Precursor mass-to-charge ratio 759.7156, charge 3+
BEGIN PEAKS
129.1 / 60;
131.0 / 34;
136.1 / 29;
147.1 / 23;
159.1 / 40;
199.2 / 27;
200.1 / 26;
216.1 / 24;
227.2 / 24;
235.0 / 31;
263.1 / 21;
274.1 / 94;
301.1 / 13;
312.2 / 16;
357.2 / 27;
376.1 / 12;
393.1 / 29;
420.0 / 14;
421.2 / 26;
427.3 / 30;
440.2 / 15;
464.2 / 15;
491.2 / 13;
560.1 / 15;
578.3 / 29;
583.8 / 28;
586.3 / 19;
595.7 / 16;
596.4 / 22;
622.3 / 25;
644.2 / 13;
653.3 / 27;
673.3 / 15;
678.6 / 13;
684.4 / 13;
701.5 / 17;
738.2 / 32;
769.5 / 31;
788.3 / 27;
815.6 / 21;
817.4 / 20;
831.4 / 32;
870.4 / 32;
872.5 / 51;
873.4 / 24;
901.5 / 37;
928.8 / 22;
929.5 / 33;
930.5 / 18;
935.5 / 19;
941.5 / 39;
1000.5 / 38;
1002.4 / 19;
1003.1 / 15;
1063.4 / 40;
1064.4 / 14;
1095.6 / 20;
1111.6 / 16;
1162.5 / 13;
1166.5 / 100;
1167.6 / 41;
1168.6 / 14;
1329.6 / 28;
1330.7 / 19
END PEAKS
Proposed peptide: SADFLNTAKYPQATFTSTSVK (0.99)
Modifications: none
Formula: C102H157N25O34
Calculated monoisotopic mass: 2276.1325 Da
Error: -3.3 ppm
Explained intensity: 46%
Neutral mass: 2276.125 Da
Residues whose order the peaks leave open: T7-K9, P11-Q12, T16-V20
Peak annotations: 1166.5 y11 | 274.1 b3 | 129.1 y1-H2O | 872.5 y16++ | 1167.6 y11 iso1 | 159.1 b2 | 941.5 y9 | 131.0 a2 | 929.5 y17++ | 870.4 y8 | 769.5 y7 | 136.1 immonium Y | 1329.6 y12 | 583.8 y11++ | 421.2 b4 | 622.3 y6 | 147.1 y1 | 815.6 y15++ | 1095.6 y20++ | 1330.7 y12 iso1 | 1111.6 b10

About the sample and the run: enzyme=trypsin. Fragmentation by HCD; spectra measured on Orbitrap Fusion. Expect fragment mass errors of up to 0.5 m/z.